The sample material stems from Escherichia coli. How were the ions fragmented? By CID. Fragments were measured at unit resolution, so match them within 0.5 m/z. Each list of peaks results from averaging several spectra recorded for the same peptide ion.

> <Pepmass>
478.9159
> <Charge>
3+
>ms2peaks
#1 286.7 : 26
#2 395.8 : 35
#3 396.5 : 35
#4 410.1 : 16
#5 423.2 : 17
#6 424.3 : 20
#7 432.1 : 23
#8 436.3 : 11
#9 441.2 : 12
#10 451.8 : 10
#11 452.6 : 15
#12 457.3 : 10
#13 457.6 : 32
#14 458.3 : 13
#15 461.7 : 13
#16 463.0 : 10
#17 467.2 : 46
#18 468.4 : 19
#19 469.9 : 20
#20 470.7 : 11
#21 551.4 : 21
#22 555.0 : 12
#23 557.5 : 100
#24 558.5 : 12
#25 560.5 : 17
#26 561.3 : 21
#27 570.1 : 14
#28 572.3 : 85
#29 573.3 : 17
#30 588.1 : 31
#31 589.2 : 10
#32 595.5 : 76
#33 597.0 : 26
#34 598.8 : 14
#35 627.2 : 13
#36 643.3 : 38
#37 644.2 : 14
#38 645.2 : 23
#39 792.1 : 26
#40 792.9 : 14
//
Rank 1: IETMLGM(ox)APNTLK
Posterior probability: 85%
Alternative assignments: other (confidence 15%)
Modified residues: oxidation on M7
Elemental formula: C61H107N15O20S2
Matched intensity: 45%
Cleavages seen: 5 of 12
Organism: Escherichia coli
Order not shown by the fragments: I1-E2, T3-L5, P9-K13
Identified fragments: {"572.3": "y5", "286.7": "y5(2+)", "643.3": "y6", "395.8": "y7(2+)", "424.3": "y8(2+)", "597.0": "y11(2+)", "645.2": "b6", "792.1": "b7", "396.5": "b7(2+)", "432.1": "b8(2+)", "570.1": "b5-H2O", "423.2": "b8-H2O(2+)", "588.1": "b5 or b11(2+)", "573.3": "y5 iso1", "644.2": "y6 iso1", "792.9": "b7 iso1"}